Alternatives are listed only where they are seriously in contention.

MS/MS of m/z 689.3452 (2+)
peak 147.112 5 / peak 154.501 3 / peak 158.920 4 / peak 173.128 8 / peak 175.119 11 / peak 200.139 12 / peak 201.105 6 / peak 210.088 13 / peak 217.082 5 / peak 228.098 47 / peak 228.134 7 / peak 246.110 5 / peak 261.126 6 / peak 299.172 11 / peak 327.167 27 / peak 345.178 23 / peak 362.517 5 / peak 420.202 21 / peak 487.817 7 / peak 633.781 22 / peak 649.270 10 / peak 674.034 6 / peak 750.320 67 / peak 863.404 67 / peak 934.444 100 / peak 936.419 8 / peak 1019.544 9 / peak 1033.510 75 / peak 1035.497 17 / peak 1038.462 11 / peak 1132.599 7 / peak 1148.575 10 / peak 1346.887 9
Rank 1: GSTVVAITNDMNR (prob. 99%)
Modified residues: none
Formula: C55H96N18O21S
Theoretical neutral mass: 1376.6718 Da
Bond coverage: 8 of 12
Protein match: ABC transporter ATP-binding protein (B9G79_00625, A0A1Z3N417)
Position in protein: 190-202
Organism: Bdellovibrio bacteriovorus
Observed mass: 1376.676 Da
Residues whose order the peaks leave open: G1-T3, N9-D10, M11-N12
Ions assigned:
peak 147.112 5 "unassigned" / peak 154.501 3 "unassigned" / peak 158.920 4 "unassigned" / peak 173.128 8 "unassigned" / peak 175.119 11 "y1" / peak 200.139 12 "unassigned" / peak 201.105 6 "unassigned" / peak 210.088 13 "unassigned" / peak 217.082 5 "unassigned" / peak 228.098 47 "b3-H2O" / peak 228.134 7 "unassigned" / peak 246.110 5 "b3" / peak 261.126 6 "unassigned" / peak 299.172 11 "unassigned" / peak 327.167 27 "b4-H2O" / peak 345.178 23 "b4" / peak 362.517 5 "unassigned" / peak 420.202 21 "y3" / peak 487.817 7 "unassigned" / peak 633.781 22 "unassigned" / peak 649.270 10 "y5" / peak 674.034 6 "unassigned" / peak 750.320 67 "y6" / peak 863.404 67 "y7" / peak 934.444 100 "y8" / peak 936.419 8 "unassigned" / peak 1019.544 9 "unassigned" / peak 1033.510 75 "y9" / peak 1035.497 17 "unassigned" / peak 1038.462 11 "unassigned" / peak 1132.599 7 "unassigned" / peak 1148.575 10 "unassigned" / peak 1346.887 9 "unassigned"

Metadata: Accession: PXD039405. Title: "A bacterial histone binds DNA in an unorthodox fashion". Sample details: organism: Bdellovibrio bacteriovorus; material: cells; extract: whole cell extract; method: Q Exactive, HCD, 120 min gradient. The proteins had been digested by trypsin. How were the ions fragmented? By HCD.